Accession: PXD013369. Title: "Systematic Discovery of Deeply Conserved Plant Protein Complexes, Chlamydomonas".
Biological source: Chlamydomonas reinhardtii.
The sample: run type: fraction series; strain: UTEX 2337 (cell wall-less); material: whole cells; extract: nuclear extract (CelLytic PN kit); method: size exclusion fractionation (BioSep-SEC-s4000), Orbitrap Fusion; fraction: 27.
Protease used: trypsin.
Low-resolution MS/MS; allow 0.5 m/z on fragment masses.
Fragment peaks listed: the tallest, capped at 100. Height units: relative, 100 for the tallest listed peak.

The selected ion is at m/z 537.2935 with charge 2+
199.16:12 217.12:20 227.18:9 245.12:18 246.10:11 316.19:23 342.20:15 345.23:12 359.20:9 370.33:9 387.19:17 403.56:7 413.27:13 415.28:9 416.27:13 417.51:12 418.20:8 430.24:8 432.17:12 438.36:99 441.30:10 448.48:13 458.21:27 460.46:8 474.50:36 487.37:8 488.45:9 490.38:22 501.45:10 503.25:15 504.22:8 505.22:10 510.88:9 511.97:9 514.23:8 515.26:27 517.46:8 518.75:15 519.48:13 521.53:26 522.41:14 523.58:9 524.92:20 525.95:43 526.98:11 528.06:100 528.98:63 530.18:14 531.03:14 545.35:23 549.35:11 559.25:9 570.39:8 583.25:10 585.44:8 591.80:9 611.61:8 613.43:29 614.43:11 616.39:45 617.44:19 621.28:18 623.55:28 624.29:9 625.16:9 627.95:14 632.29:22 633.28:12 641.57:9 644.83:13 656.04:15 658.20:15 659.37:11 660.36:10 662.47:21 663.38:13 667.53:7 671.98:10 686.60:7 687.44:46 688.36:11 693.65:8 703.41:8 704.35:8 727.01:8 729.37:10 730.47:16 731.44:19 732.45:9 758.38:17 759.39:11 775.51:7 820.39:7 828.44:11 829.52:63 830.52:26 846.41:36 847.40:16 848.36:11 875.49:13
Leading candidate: MLAAAAEAVAR
Chance of being right: 0.99
Monoisotopic mass: 1072.5699 Da
Mass error: +2.4 ppm
Observed mass: 1072.572 Da
Residues whose order the peaks leave open: M1-L2, A10-R11
Peak annotations: 528.06 is precursor-H2O^2+, 829.52 is y(9), 687.44 is y(7), 616.39 is y(6), 458.21 is b(5), 830.52 is y(9) isotope, 316.19 is b(3), 545.35 is y(5), 217.12 is a(2), 617.44 is y(6) isotope, 245.12 is b(2), 758.38 is y(8), 387.19 is b(4), 416.27 is y(4), 345.23 is y(3), 688.36 is y(7) isotope, 828.44 is b(9), 729.37 is b(8), 227.18 is b(2)-H2O, 430.24 is a(5)